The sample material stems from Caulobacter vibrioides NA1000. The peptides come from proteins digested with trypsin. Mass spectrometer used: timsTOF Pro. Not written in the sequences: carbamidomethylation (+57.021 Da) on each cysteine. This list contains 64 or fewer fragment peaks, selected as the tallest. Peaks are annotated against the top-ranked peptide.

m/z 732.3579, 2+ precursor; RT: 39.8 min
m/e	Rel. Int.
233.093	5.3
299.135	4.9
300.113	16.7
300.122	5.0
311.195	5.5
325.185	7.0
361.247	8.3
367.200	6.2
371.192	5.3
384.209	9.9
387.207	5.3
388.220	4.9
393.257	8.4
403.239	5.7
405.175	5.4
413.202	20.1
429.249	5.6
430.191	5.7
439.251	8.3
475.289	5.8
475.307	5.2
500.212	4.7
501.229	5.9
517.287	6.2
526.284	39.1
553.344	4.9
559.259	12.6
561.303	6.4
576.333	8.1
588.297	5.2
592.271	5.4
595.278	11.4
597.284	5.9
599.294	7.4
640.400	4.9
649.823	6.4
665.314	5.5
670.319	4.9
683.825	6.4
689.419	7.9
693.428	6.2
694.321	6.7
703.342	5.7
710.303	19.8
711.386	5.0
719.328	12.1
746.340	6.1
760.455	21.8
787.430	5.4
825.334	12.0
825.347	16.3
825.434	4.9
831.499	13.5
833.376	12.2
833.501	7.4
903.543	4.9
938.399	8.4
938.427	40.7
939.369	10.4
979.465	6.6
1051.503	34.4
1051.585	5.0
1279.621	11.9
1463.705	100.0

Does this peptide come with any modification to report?
Yes (deamidation on N3).

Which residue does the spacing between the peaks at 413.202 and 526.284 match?
Spacing 113.082 -> leucine or isoleucine (L/I), residue mass 113.084.

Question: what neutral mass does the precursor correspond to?
Neutral mass = 2 × (m/z − 1.00728) = 1462.701 Da.

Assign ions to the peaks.
595.278 [y(5)]; 710.303 [y(6)]; 825.334 [y(7)]; 938.427 [y(8)]; 1051.503 [y(9)]; 1279.621 [y(11)]; 300.122 [b(3)]; 413.202 [b(4)]; 526.284 [b(5)]; 1463.705 [prec]; 439.251 [int PN[Deamidated]II]

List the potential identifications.
SPN[Deamidated]IILDDADFSR (high, 95%)